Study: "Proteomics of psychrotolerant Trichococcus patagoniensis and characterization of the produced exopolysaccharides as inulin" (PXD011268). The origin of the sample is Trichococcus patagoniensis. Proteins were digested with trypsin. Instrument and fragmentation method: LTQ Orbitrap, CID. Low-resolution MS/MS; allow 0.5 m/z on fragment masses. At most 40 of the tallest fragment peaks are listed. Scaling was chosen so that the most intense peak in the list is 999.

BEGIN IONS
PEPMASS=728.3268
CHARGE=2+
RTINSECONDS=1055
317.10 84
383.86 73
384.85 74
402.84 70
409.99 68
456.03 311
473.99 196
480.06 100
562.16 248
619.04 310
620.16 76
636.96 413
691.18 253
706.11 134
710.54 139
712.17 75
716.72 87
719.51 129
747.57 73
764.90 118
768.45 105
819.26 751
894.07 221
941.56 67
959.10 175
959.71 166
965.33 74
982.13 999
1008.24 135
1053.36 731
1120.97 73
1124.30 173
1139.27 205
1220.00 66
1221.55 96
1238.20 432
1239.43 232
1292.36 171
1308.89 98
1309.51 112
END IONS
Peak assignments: {"317.10": "y3+", "562.16": "y5+", "691.18": "y6+", "819.26": "y7+", "409.99": "y7++", "982.13": "y8+", "1053.36": "y9+", "1124.30": "y10+", "1239.43": "y11+", "402.84": "b4+", "473.99": "b5+", "636.96": "b6+", "894.07": "b8+", "1008.24": "b9+", "1139.27": "b10+", "1238.20": "b11+", "1309.51": "b12+", "965.33": "y8-NH3+", "384.85": "b4-H2O+", "456.03": "b5-H2O+", "619.04": "b6-H2O+", "1292.36": "b12-NH3+"}
Candidate sequences:
* SEDAAYQENMVAK (near certain, 99%)
Modified residues: none
Elemental formula: C60H94N16O24S
Calculated mass: 1454.6348 Da
Error: +2.9 ppm
Share of listed intensity explained: 77%
Bond coverage: 11 of 12
Protein: Major membrane immunogen (Membrane-anchored lipoprotein) (C8U37_11116, A0A2T5IJG5)
Protein positions: 104-116
Neutral mass: 1454.639 Da